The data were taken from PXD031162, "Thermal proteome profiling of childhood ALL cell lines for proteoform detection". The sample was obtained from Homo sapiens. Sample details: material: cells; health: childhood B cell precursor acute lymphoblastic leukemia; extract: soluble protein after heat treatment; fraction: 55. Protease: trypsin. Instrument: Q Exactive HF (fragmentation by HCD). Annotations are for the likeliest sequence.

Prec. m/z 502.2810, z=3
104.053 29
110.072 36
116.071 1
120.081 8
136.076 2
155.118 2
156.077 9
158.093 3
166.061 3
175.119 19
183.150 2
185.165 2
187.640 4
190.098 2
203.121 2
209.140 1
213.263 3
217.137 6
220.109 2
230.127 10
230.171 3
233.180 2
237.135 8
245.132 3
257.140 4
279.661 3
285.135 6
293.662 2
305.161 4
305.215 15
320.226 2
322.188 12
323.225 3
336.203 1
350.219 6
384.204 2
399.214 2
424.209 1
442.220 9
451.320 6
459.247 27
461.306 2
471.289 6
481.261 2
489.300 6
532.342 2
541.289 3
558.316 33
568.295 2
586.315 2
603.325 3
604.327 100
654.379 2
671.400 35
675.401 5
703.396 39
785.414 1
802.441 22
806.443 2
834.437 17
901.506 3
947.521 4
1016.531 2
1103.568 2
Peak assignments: 175.119 -> y1 | 322.188 -> y2 | 459.247 -> y3 | 230.127 -> y3^2 | 558.316 -> y4 | 279.661 -> y4^2 | 671.400 -> y5 | 336.203 -> y5^2 | 802.441 -> y6 | 901.506 -> y7 | 1016.531 -> y8 | 1103.568 -> y9 | 489.300 -> b2 | 604.327 -> b3 | 703.396 -> b4 | 834.437 -> b5 | 947.521 -> b6 | 158.093 -> y1-17 | 305.161 -> y2-17 | 442.220 -> y3-17 | 541.289 -> y4-17 | 654.379 -> y5-17 | 785.414 -> y6-17 | 471.289 -> b2-18 | 586.315 -> b3-18 | 461.306 -> a2 | 675.401 -> a4 | 806.443 -> a5 | 209.140 -> int VH-28 | 217.137 -> int ML-28 | 237.135 -> int VH | 245.132 -> int ML | 257.140 -> int HF-28 | 285.135 -> int HF | 350.219 -> int LVH | 384.204 -> int VHF | 481.261 -> int MLVH | 104.053 -> immonium M | 110.072 -> immonium H | 120.081 -> immonium F | 305.215 -> cleaved tag
Top hit: [+304.2071]-PSDVMLVHFR
Match confidence: 99%
Calculated monoisotopic mass: 1503.8193 Da; Backbone bonds with an ion: 9 of 9; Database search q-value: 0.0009; Protein: Ataxin-2-like protein (ATXN2L, Q8WWM7); Location: 187-196; Organism: Homo sapiens; Measured neutral mass: 1503.821 Da; Residues the ladder does not order: none